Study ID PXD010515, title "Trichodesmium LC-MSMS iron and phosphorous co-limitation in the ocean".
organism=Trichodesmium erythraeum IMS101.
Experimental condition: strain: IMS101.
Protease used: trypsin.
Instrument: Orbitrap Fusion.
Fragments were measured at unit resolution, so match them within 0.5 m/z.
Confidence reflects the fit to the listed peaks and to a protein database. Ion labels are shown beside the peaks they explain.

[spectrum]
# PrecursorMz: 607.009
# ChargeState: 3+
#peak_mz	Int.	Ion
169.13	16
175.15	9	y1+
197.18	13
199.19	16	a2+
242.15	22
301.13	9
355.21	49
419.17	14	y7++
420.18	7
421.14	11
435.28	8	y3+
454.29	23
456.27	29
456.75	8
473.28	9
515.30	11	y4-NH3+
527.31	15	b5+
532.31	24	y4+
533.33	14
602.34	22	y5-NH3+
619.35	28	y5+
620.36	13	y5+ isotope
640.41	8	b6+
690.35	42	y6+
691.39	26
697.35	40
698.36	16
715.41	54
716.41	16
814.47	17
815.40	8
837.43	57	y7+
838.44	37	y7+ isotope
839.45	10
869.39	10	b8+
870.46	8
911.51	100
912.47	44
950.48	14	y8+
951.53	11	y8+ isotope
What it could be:
- LIGENITQIFASPFLR (prob. 99%)
PTMs: none
Bond coverage: 9 of 15
From protein: Phosphoglycerate mutase (Tery_2127, Q113G3)
Taxon: Trichodesmium erythraeum
Residues the ladder does not order: L1-N5, T7-Q8, F14-L15